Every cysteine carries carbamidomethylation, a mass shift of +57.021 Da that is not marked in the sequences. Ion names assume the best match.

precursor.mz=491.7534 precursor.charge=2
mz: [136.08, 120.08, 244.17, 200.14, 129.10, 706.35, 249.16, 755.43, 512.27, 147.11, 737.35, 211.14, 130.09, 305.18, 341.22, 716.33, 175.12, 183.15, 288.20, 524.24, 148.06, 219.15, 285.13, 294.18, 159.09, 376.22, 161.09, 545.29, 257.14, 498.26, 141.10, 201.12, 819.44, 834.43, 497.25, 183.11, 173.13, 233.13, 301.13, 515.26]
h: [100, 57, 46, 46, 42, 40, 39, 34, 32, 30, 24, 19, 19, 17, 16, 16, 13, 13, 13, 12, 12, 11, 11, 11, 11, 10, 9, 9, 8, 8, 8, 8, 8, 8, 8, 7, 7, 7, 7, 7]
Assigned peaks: 147.11 = y1 +K | 305.18 = y3 +TG | 376.22 = y4 +A | 706.35 = y7 +GSW | 819.44 = y8 +L | 129.10 = y1-H2O | 130.09 = y1-NH3 | 249.16 = a2 | 136.08 = imm. Y | 159.09 = imm. W
Suggested sequence: YLGSWATGK
Conf.: confident
Modified residues: none | Error: +0.3 ppm | Intensity explained: 39% | Protein: ADP-ribosylation factor-binding protein GGA2 (GGA2, Q9UJY4) | Species: Homo sapiens | Measured neutral mass: 981.492 Da | Order taken from the database: G3-W5, T7-G8

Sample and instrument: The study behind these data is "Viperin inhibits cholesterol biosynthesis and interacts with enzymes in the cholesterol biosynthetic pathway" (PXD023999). Species sampled: Homo sapiens. The sample: strain: HEK293T; material: cells; genotype: 3x-FLAG-viperin overexpression; treatment: anti-FLAG pull-down; extract: anti-FLAG immunoprecipitation. Proteins were proteolysed with trypsin. Fragmentation: HCD; instrument: Orbitrap Fusion.